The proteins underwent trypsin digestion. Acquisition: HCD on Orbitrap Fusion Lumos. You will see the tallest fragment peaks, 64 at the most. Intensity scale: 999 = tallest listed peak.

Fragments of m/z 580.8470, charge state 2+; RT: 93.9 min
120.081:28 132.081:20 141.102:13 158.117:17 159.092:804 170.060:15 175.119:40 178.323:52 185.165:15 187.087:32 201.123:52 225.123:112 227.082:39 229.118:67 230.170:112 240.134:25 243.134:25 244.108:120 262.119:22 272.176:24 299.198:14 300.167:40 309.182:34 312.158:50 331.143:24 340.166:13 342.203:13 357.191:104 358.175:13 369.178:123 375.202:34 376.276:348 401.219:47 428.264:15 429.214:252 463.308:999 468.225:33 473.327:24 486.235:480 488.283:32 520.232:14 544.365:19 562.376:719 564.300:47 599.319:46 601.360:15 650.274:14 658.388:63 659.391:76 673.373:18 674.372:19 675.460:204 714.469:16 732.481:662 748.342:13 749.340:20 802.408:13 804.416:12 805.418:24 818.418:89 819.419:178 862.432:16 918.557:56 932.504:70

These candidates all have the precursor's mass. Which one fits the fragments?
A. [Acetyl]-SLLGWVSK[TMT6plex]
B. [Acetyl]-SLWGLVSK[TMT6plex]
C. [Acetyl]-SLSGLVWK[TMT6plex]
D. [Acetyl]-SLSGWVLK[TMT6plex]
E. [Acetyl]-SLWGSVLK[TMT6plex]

B fits best.

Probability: 99%
Identified fragments: 463.308 -> y(2)+ | 159.092 -> imm W | 562.376 -> y(3)+ | 732.481 -> y(5)+ | 486.235 -> b(4)+ | 376.276 -> y(1)+ | 429.214 -> b(3)+ | 675.460 -> y(4)+ | 244.108 -> int WG | 225.123 -> b(2)-H2O+ | 230.170 -> whole tag | 357.191 -> int LWG | 918.557 -> y(6)+ | 401.219 -> a(3)+ | 599.319 -> b(5)+ | 468.225 -> b(4)-H2O+ | 243.134 -> b(2)+ | 544.365 -> y(3)-H2O+ | 714.469 -> y(5)-H2O+